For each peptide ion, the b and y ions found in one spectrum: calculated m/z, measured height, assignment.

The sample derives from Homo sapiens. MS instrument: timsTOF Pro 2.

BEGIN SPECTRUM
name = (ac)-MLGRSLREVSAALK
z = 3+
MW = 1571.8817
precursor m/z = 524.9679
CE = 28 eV
• 260.197 = 27 "y2"
• 428.745 = 30 "b7++"
• 489.303 = 14 "y5"
• 493.266 = 33 "b8++"
• 586.316 = 27 "b10++"
• 587.297 = 18 "b5"
• 621.835 = 74 "b11++"
• 643.881 = 43 "y12++"
• 657.353 = 100 "b12++"
• 700.381 = 27 "b6"
• 700.423 = 29 "y13++"
• 713.895 = 60 "b13++"
• 717.414 = 27 "y7"
END SPECTRUM

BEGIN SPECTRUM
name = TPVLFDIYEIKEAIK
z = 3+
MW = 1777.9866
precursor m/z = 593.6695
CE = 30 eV
• 298.176 = 43 "b3"
• 331.234 = 19 "y3"
• 411.260 = 22 "b4"
• 460.277 = 9 "y4"
• 497.284 = 27 "y8++"
• 553.826 = 19 "y9++"
• 588.372 = 58 "y5"
• 611.340 = 5 "y10++"
• 673.356 = 29 "b6"
• 684.874 = 50 "y11++"
• 701.456 = 18 "y6"
• 724.887 = 23 "b12++"
• 741.416 = 44 "y12++"
• 760.406 = 25 "b13++"
• 786.440 = 25 "b7"
• 790.950 = 100 "y13++"
• 816.948 = 20 "b14++"
• 830.498 = 25 "y7"
• 839.477 = 56 "y14++"
• 949.503 = 18 "b8"
• 993.562 = 16 "y8"
• 1078.546 = 11 "b9"
• 1106.646 = 13 "y9"
• 1191.630 = 20 "b10"
• 1221.672 = 24 "y10"
• 1368.741 = 21 "y11"
END SPECTRUM

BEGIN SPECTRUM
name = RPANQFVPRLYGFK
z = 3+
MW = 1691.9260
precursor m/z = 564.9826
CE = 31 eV
• 254.161 = 25 "b2"
• 284.154 = 4 "b5++"
• 294.181 = 11 "y2"
• 325.198 = 18 "b3"
• 351.203 = 28 "y3"
• 357.688 = 22 "b6++"
• 439.241 = 31 "b4"
• 440.756 = 21 "y7++"
• 514.266 = 17 "y4"
• 533.799 = 17 "b9++"
• 567.300 = 75 "b5"
• 590.341 = 16 "b10++"
• 627.350 = 13 "y5"
• 627.853 = 18 "y10++"
• 671.873 = 17 "b11++"
• 684.875 = 17 "y11++"
• 700.383 = 60 "b12++"
• 714.368 = 32 "b6"
• 720.393 = 18 "y12++"
• 768.920 = 35 "y13++"
• 773.917 = 100 "b13++"
• 783.451 = 11 "y6"
• 813.437 = 36 "b7"
• 880.504 = 65 "y7"
• 910.489 = 4 "b8"
• 979.572 = 15 "y8"
• 1126.641 = 21 "y9"
• 1368.742 = 10 "y11"
• 1536.832 = 7 "y13"
END SPECTRUM

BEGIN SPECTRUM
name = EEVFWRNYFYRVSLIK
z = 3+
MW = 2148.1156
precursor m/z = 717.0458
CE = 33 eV
• 260.197 = 93 "y2"
• 358.161 = 75 "b3"
• 559.381 = 57 "y5"
• 691.309 = 59 "b5"
• 717.828 = 50 "b10++"
• 845.412 = 55 "b12++"
• 888.928 = 100 "b13++"
• 896.488 = 78 "y13++"
• 945.470 = 75 "b14++"
• 946.023 = 75 "y14++"
• 961.453 = 45 "b7"
• 1002.012 = 19 "b15++"
• 1010.544 = 73 "y15++"
• 1025.614 = 40 "y8"
END SPECTRUM

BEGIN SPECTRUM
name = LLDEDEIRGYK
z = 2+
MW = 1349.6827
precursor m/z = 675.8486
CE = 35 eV
• 227.175 = 28 "b2"
• 342.202 = 82 "b3"
• 367.198 = 30 "y3"
• 471.245 = 52 "b4"
• 523.299 = 29 "y4"
• 586.272 = 28 "b5"
• 636.383 = 77 "y5"
• 715.314 = 34 "b6"
• 765.425 = 61 "y6"
• 880.452 = 100 "y7"
• 984.500 = 38 "b8"
• 1009.495 = 58 "y8"
• 1041.521 = 28 "b9"
• 1124.522 = 84 "y9"
• 1204.584 = 8 "b10"
• 1237.606 = 32 "y10"
END SPECTRUM

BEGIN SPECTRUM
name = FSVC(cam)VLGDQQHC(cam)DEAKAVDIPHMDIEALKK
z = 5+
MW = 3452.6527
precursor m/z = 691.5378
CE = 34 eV
• 235.108 = 39 "b2"
• 275.208 = 86 "y2"
• 334.176 = 46 "b3"
• 388.292 = 26 "y3"
• 459.329 = 33 "y4"
• 474.265 = 29 "y8++"
• 494.207 = 44 "b4"
• 542.795 = 37 "y9++"
• 588.372 = 50 "y5"
• 591.321 = 62 "y10++"
• 593.275 = 37 "b5"
• 647.863 = 100 "y11++"
• 701.456 = 6 "y6"
• 705.376 = 87 "y12++"
• 706.359 = 34 "b6"
• 754.911 = 43 "y13++"
• 790.429 = 55 "y14++"
• 816.483 = 29 "y7"
• 854.477 = 35 "y15++"
• 873.864 = 45 "b15++"
• 878.408 = 37 "b8"
• 947.523 = 20 "y8"
• 1006.466 = 53 "b9"
• 1012.030 = 69 "y18++"
• 1022.964 = 30 "b18++"
• 1084.582 = 34 "y9"
• 1092.045 = 34 "y19++"
• 1137.020 = 66 "b20++"
• 1160.575 = 63 "y20++"
• 1181.635 = 28 "y10"
• 1346.147 = 55 "y23++"
• 1409.746 = 29 "y12"
• 1508.814 = 5 "y13"
END SPECTRUM

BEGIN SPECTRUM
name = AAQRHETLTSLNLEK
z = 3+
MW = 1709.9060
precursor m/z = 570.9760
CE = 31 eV
• 276.155 = 33 "y2"
• 347.175 = 66 "b6++"
• 389.239 = 26 "y3"
• 397.699 = 100 "b7++"
• 402.727 = 12 "y7++"
• 427.241 = 54 "b4"
• 454.241 = 46 "b8++"
• 459.269 = 26 "y8++"
• 503.282 = 25 "y4"
• 504.765 = 45 "b9++"
• 548.281 = 39 "b10++"
• 564.300 = 41 "b5"
• 574.314 = 12 "y10++"
• 604.823 = 26 "b11++"
• 616.366 = 27 "y5"
• 661.844 = 33 "b12++"
• 693.343 = 33 "b6"
• 703.398 = 27 "y6"
• 718.386 = 37 "b13++"
• 720.894 = 42 "y12++"
• 782.908 = 58 "b14++"
• 784.923 = 39 "y13++"
• 794.390 = 22 "b7"
• 804.446 = 86 "y7"
• 820.442 = 52 "y14++"
• 907.474 = 20 "b8"
• 917.530 = 26 "y8"
• 1008.522 = 9 "b9"
• 1018.578 = 25 "y9"
• 1095.554 = 24 "b10"
• 1147.620 = 12 "y10"
• 1208.638 = 24 "b11"
• 1322.681 = 11 "b12"
• 1440.781 = 13 "y12"
END SPECTRUM